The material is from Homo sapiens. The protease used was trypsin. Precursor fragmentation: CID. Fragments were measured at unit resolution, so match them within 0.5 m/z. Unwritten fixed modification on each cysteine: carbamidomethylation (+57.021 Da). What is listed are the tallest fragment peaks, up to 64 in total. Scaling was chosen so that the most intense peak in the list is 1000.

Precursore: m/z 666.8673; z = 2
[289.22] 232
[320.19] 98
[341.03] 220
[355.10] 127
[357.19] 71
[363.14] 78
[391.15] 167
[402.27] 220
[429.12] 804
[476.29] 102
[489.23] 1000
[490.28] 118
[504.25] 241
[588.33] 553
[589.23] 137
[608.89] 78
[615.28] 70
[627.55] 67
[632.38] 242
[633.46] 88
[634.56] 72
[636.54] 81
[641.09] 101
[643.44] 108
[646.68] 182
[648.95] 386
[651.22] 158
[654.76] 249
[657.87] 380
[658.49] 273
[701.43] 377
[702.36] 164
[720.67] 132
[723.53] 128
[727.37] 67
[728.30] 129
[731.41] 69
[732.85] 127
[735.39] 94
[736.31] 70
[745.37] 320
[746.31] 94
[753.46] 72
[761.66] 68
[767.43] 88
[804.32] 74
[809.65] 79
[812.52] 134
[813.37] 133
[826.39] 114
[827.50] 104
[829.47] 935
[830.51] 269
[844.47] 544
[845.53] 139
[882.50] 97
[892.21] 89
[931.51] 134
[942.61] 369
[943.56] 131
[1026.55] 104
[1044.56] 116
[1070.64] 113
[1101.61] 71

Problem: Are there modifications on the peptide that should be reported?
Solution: Negative.

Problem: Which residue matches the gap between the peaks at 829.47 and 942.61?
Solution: The spacing of 113.14 matches leucine or isoleucine (L/I), whose residue mass is 113.08.

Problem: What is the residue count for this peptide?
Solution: The peptide is 13 residues long.

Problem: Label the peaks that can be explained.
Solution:
| m/z | ion |
|---|---|
| 289.22 | y3 |
| 320.19 | b3 |
| 363.14 | a4 |
| 391.15 | b4 |
| 402.27 | y4 |
| 476.29 | a5 |
| 489.23 | y5 |
| 490.28 | y5 iso1 |
| 504.25 | b5 |
| 588.33 | y6 |
| 589.23 | y6 iso1 |
| 615.28 | b6-NH3 |
| 632.38 | b6 |
| 633.46 | b6 iso1 |
| 657.87 | precursor-H2O^2+ |
| 701.43 | y7 |
| 702.36 | y7 iso1 |
| 727.37 | b7-H2O |
| 728.30 | b7-NH3 |
| 745.37 | b7 |
| 746.31 | b7 iso1 |
| 826.39 | b8-H2O |
| 829.47 | y8 |
| 830.51 | y8 iso1 |
| 844.47 | b8 |
| 845.53 | b8 iso1 |
| 931.51 | b9 |
| 942.61 | y9 |
| 943.56 | y9 iso1 |
| 1026.55 | b10-H2O |
| 1044.56 | b10 |
| 1070.64 | y11 |
| 1101.61 | b11 |

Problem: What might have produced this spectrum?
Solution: FDGAIQLVSLGGR
How sure: 99%
Next best: none found

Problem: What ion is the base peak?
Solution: m/z 489.23: y5, the last 5 residues (SLGGR), charge 1+.

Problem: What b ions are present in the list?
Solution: b3, b4, b5, b6, b7, b8, b9, b10 and b11.